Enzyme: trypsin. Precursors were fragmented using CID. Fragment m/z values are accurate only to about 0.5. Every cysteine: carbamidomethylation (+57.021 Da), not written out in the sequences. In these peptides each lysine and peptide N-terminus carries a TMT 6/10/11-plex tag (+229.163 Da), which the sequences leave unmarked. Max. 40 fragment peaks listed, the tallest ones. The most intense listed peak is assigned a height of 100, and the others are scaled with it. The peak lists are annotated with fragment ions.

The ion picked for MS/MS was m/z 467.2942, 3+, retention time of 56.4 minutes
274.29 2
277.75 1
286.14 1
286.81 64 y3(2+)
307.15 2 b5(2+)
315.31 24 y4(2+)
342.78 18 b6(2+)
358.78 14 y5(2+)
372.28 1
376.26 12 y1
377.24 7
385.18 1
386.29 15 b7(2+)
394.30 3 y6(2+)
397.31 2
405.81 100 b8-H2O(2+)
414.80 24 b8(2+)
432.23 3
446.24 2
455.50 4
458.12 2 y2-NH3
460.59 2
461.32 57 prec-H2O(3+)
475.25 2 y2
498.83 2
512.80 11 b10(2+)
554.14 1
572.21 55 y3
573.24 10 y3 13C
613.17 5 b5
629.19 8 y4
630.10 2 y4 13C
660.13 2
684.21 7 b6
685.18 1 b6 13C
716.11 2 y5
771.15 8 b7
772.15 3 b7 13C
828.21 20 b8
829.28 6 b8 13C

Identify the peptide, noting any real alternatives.
AAGIAASGPVK [0.99]